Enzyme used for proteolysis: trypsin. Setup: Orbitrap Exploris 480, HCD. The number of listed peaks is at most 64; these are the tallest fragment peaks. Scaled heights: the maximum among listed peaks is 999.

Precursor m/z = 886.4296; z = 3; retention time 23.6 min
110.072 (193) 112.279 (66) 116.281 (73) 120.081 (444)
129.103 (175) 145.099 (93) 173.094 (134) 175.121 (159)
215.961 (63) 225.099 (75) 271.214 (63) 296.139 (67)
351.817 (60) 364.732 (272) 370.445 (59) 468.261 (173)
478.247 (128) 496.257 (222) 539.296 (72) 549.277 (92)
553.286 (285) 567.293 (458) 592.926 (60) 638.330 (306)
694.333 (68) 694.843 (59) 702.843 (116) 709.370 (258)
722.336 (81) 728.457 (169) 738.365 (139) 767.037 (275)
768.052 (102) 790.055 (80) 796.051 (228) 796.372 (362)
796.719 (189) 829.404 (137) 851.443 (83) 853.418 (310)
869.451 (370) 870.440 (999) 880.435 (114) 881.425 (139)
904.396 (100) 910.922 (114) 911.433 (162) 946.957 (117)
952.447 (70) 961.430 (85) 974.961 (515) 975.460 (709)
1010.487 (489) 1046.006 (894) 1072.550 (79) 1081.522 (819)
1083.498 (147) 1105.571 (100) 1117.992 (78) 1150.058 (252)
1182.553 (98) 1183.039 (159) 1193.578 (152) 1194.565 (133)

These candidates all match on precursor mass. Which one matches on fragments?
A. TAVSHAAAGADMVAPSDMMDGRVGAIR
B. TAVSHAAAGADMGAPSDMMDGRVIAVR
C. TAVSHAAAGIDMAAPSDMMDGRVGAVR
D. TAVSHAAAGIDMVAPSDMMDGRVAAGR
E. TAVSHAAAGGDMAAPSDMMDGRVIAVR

Option A. b and y ions with a match: 23 for A, 16 for B, 12 for C, 12 for D and 12 for E.

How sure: 99%
Identified fragments: [(1046.006, "y21++"), (1081.522, "y22++"), (975.460, "y19++ isotope"), (974.961, "y19++"), (1010.487, "y20++"), (567.293, "b6+"), (853.418, "y16++"), (638.330, "b7+"), (553.286, "y10++"), (364.732, "y7++"), (709.370, "b8+"), (1150.058, "y23++"), (796.051, "y24+++"), (496.257, "b5+"), (110.072, "immonium H"), (468.261, "a5+"), (728.457, "y7+"), (175.121, "y1+"), (1193.578, "y24++"), (1083.498, "b12+"), (738.365, "y14++"), (173.094, "b2+"), (478.247, "b5-H2O+"), (702.843, "y13++"), (880.435, "precursor-H2O+++"), (910.922, "y17++"), (1105.571, "y10+"), (1182.553, "b13+"), (145.099, "a2+"), (549.277, "b6-H2O+"), (225.099, "int. SH"), (539.296, "a6+"), (952.447, "b11+"), (694.333, "y13-NH3++"), (296.139, "int. SHA")]